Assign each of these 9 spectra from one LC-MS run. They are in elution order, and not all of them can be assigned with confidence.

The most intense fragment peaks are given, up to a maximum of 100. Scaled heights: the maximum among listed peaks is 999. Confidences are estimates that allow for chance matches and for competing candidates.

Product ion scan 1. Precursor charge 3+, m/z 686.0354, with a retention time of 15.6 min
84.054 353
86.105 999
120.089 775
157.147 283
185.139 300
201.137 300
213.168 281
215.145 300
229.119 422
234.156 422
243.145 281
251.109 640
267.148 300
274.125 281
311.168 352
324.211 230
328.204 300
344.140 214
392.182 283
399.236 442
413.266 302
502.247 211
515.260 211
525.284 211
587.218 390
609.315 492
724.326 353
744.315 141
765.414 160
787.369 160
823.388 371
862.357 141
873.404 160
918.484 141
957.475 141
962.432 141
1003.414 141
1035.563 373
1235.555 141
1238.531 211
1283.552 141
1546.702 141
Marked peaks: nothing assigned
Best candidate: unidentified
Neutral mass: 2055.084 Da

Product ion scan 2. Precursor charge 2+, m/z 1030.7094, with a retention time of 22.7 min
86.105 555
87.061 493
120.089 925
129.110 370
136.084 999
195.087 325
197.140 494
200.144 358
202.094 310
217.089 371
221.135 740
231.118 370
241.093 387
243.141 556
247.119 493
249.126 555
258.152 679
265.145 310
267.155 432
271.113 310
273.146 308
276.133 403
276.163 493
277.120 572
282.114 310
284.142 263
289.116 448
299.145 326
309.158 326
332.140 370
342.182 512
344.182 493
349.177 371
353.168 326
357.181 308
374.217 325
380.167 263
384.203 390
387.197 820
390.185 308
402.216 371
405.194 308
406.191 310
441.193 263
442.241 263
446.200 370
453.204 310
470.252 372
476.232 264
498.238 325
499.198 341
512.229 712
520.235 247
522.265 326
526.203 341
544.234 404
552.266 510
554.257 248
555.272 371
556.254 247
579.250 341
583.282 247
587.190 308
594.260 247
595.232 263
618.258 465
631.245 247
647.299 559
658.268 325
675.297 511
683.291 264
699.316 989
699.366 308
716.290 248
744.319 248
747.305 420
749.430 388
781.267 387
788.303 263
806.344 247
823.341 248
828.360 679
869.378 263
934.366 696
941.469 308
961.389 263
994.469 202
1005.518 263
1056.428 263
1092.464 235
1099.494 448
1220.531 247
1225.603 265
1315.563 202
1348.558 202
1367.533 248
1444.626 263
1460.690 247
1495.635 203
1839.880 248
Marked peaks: nothing assigned
Best candidate: unidentified
Neutral mass: 2059.404 Da

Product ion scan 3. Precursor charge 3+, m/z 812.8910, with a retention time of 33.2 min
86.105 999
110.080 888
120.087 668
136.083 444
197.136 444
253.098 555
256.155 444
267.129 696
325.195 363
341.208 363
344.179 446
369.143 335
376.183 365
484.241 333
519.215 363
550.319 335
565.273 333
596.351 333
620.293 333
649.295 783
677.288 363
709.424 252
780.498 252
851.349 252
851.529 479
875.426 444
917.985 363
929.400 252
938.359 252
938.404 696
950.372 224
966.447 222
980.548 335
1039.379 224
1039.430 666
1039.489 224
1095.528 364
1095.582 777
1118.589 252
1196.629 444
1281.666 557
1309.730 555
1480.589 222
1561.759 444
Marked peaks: nothing assigned
Best candidate: no peptide assigned
Neutral mass: 2435.651 Da
Seems to contain ions of: IRPQTIAAEDTLHDMGIFSITSSDSQAMGR/4 at m/z 812.89, with b5 at 596.351 | y9 at 938.404 | b9 at 980.548 | b10 at 1095.582 | b11 at 1196.629

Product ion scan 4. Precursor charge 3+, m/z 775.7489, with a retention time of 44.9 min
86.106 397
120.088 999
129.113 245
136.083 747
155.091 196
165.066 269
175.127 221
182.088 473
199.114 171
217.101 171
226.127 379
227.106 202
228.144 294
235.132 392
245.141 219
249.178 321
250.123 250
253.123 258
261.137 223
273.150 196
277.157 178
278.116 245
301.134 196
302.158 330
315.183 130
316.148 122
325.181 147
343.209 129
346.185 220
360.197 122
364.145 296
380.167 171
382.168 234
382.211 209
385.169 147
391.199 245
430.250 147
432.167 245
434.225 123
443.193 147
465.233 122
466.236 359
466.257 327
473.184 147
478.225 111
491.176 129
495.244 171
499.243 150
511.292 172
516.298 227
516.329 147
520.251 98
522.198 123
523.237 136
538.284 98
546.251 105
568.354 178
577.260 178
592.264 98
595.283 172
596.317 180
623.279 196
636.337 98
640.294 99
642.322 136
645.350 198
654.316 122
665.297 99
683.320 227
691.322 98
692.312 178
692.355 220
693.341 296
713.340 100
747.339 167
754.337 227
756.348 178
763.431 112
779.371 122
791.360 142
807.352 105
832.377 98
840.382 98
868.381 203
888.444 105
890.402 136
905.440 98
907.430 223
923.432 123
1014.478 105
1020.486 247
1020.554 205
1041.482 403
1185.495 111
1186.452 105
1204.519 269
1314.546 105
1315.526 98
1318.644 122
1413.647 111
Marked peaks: nothing assigned
Best candidate: no confident match
Neutral mass: 2324.225 Da

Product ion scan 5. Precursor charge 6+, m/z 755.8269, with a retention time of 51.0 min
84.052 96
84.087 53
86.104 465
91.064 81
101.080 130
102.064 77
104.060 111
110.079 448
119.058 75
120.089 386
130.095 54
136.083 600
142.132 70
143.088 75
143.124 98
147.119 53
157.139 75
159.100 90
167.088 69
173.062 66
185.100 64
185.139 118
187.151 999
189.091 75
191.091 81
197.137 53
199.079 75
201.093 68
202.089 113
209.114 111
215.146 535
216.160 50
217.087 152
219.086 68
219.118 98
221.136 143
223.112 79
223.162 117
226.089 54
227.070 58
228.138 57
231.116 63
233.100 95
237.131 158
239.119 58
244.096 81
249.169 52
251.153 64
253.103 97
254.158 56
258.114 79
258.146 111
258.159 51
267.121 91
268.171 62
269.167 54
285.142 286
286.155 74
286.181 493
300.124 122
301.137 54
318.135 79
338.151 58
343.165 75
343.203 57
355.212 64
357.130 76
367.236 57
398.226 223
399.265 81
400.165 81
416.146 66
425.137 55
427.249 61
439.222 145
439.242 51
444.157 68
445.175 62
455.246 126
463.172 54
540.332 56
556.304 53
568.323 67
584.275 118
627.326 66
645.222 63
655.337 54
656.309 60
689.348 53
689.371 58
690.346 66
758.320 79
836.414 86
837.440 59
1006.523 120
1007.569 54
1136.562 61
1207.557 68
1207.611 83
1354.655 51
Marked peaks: nothing assigned
Best candidate: none found
Neutral mass: 4528.918 Da
Seems to contain ions of: TIALVGLGDQDTYSETFAEGIFHIYEK/4 at m/z 755.12, with b3 at 286.181 | b4 at 399.265 | y3 at 439.222 | y5 at 689.371 | y8 at 1006.523

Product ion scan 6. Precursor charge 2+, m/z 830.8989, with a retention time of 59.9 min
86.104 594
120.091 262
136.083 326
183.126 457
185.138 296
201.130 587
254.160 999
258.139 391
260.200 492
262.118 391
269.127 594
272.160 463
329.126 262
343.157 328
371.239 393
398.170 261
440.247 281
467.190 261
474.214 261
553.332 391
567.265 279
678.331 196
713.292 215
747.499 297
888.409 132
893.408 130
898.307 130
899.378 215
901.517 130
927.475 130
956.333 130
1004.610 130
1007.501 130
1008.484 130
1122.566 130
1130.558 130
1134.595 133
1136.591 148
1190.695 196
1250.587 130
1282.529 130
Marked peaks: nothing assigned
Best candidate: unassigned
Neutral mass: 1659.783 Da

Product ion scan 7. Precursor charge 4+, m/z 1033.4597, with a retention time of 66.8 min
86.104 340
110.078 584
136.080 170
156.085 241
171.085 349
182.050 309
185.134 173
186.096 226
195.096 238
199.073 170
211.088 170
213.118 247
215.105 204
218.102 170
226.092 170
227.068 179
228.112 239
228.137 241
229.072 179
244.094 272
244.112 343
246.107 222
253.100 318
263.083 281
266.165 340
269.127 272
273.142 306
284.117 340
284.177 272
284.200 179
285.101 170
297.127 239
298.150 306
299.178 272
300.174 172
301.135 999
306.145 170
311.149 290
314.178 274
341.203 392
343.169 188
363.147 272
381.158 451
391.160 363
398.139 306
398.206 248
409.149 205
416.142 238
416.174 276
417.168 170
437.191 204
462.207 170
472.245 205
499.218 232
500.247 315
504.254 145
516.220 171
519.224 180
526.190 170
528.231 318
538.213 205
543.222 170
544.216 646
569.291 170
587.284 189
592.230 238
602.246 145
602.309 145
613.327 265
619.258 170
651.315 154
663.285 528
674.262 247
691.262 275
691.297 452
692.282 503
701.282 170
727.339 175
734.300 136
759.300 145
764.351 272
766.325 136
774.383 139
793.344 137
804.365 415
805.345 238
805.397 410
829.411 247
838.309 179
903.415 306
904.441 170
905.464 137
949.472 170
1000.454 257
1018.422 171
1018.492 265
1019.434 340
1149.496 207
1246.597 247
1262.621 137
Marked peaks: a1 at 136.080 | y4-NH3 2+ at 228.112 | y2-H2O at 266.165 | a2 at 273.142 | y2 at 284.177 | internal-VIA at 284.200 | internal-IAN at 299.178 | b2 at 301.135 | internal-ALE at 314.178 | y3 at 341.203 | internal-NEV at 343.169 | internal-HDQ at 381.158 | b3-H2O at 398.139 | b3 at 416.142 | y4 at 472.245 | internal-DQFI at 504.254 | a4 at 516.220 | b4-H2O at 526.190 | internal-HDQF at 528.231 | b4 at 544.216 | b5-NH3 at 674.262 | b5 at 691.297 | y6 at 764.351 | b6 at 804.365 | b7 at 903.415 | b8-H2O at 1000.454 | b8 at 1018.492 | b9 at 1149.496 | y11 at 1246.597
Best candidate: YHDQFIVDMVQGGAGTSTNM(+15.99)NM(+15.99)NEVIANLALEYMGHK, 0.40; or YHDQFIVDM(+15.99)VQGGAGTSTNMNM(+15.99)NEVIANLALEYMGHK, 0.20; or YHDQFIVDM(+15.99)VQGGAGTSTNM(+15.99)NMNEVIANLALEYMGHK, 0.15; or YHDQFIVDMVQGGAGTSTNMNM(+15.99)NEVIANLALEYM(+15.99)GHK, 0.05
Same sequence; the site is what is uncertain.
Neutral mass: 4129.810 Da

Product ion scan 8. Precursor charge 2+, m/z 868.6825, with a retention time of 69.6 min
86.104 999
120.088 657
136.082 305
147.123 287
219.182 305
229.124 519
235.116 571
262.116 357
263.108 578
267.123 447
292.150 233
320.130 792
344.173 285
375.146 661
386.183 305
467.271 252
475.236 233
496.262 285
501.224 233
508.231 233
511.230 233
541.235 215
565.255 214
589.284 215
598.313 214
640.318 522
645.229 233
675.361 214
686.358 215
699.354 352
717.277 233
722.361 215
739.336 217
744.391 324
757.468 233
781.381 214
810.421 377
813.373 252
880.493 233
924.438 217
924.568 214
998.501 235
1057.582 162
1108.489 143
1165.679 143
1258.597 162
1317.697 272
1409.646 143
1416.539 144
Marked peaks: nothing assigned
Best candidate: none found
Neutral mass: 1735.350 Da

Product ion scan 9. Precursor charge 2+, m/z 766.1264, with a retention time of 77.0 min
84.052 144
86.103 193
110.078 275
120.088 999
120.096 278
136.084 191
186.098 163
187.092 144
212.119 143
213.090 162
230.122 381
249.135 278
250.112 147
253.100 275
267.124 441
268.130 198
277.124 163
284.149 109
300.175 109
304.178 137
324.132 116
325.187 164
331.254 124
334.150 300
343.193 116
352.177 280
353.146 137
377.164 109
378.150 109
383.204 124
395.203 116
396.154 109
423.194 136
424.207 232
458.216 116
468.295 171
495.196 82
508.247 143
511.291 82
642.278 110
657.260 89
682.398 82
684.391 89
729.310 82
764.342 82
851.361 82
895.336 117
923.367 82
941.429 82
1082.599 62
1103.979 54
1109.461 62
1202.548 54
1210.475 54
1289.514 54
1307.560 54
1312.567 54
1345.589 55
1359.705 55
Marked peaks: nothing assigned
Best candidate: no confident match
Neutral mass: 1530.238 Da

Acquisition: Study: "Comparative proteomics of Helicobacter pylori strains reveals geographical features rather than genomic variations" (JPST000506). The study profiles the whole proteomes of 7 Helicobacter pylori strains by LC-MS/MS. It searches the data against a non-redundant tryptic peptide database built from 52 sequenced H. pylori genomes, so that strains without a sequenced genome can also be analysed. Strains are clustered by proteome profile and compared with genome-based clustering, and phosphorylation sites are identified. The sample: organism: Helicobacter pylori. Digestion was done with trypsin.